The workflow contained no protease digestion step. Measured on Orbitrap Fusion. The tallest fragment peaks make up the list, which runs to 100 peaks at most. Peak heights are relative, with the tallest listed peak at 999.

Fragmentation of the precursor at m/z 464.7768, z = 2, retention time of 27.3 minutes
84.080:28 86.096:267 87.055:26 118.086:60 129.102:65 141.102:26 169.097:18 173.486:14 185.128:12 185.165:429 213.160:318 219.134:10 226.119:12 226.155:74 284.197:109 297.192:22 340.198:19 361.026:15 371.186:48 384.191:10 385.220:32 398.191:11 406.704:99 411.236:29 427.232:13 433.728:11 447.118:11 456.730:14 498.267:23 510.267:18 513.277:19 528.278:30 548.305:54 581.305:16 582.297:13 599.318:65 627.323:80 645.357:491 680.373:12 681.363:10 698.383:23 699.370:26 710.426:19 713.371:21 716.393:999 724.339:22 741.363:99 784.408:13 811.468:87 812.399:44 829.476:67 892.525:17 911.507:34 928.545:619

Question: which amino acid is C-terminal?
That is valine (V).

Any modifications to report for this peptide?
No, none.

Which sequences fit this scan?
1. VIAPKNSTV (confidence 0.99)

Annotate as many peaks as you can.
imm(K-NH3) (84.08), imm(L/I) (86.10), imm(N) (87.06), y1+ (118.09), int AP-CO (141.10), int AP (169.10), int IA (185.13), a2+ (185.17), b2+ (213.16), y2+ (219.13), int PK (226.16), b3+ (284.20), int APK (297.19), int PKN (340.20), int APKN (411.24), int PKNS (427.23), int PKNST (528.28), y5+ (548.31), y6+ (645.36), y7-H2O+ (698.38), y7-NH3+ (699.37), b7+ (710.43), y7+ (716.39), b8+ (811.47), y8+ (829.48), precursor+ (928.55)

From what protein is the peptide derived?
TOM1-like protein 1 (TOM1L1, O75674), residues 187 to 195.

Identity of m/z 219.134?
Ion: y2+. m/z: 219.134. Corresponds to the last 2 residues (TV), charge 1+.

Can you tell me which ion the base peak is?
It is y7+ at m/z 716.393: the last 7 residues (APKNSTV), charge 1+.

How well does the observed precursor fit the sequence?
Calculated m/z: 464.7767; error: +0.1 ppm.